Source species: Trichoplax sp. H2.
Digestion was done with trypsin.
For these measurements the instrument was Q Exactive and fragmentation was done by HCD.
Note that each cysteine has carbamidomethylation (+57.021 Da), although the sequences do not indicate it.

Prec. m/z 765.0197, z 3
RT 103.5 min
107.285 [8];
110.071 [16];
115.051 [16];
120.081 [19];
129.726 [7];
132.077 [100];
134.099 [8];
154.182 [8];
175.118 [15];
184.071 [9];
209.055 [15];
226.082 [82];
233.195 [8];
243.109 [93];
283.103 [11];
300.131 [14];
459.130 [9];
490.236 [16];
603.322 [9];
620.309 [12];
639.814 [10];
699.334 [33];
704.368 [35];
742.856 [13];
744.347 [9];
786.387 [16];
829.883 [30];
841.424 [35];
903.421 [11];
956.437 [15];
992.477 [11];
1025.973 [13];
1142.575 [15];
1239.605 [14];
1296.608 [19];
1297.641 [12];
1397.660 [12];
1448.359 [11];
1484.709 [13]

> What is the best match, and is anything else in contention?
NQGSTFSSSTGPSVDHTLNSNR (prob. 99%)

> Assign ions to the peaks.
110.071 immonium H | 120.081 immonium F | 175.118 y1 | 226.082 b2-NH3 | 243.109 b2 | 283.103 b3-NH3 | 300.131 b3 | 490.236 y4 | 603.322 y5 | 620.309 y11(2+) | 639.814 y12-H2O(2+) | 699.334 y13(2+) | 704.368 y6 | 742.856 y14(2+) | 786.387 y15(2+) | 829.883 y16(2+) | 841.424 y7 | 903.421 y17(2+) | 956.437 y8 | 1025.973 y20(2+) | 1142.575 y10 | 1239.605 y11 | 1296.608 y12 | 1397.660 y13 | 1484.709 y14

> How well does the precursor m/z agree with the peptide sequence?
The computed m/z is 765.0195; the error is therefore +0.3 ppm.

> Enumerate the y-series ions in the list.
y1, y4, y5, y6, y7, y8, y10, y11, y12, y13, y14, y15, y16, y17 and y20.

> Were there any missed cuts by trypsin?
None were missed.